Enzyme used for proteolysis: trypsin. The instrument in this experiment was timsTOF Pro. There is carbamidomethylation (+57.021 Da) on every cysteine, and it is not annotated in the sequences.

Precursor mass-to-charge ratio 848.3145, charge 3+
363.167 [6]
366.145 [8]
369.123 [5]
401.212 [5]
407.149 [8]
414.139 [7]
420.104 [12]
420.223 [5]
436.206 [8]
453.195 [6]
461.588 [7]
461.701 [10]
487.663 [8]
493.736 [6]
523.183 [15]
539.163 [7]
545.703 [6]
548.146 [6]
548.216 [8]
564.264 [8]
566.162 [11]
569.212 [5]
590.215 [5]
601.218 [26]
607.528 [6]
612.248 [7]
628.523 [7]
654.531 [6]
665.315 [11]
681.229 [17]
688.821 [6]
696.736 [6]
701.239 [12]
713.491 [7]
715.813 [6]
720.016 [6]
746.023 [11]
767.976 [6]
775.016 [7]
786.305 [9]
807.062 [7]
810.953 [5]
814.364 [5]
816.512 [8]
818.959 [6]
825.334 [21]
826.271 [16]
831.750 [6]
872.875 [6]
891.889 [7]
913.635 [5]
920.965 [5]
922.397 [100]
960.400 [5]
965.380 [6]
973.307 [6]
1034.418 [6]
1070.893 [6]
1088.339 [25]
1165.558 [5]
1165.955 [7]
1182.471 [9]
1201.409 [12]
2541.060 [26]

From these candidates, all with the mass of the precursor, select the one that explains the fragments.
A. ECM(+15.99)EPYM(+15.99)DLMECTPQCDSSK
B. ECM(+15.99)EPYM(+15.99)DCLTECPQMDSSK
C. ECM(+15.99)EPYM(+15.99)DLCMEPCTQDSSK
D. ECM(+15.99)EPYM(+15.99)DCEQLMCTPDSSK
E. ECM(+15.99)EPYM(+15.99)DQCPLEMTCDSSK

The answer is C, ECM(+15.99)EPYM(+15.99)DLCMEPCTQDSSK. Per candidate, the matched b and y ions number 8 for A, 6 for B, 12 for C, 5 for D and 5 for E.

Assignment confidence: 99%
Fragment annotation: 436.206 (y4), 453.195 (y8-NH3++), 461.701 (y8++), 523.183 (internal-PYM(+15.99)D), 548.146 (b4-H2O), 564.264 (y5), 566.162 (b4), 665.315 (y6), 825.334 (y7), 826.271 (b6), 922.397 (y8), 973.307 (b7), 1034.418 (y9-NH3), 1088.339 (b8), 1182.471 (y10), 1201.409 (b9)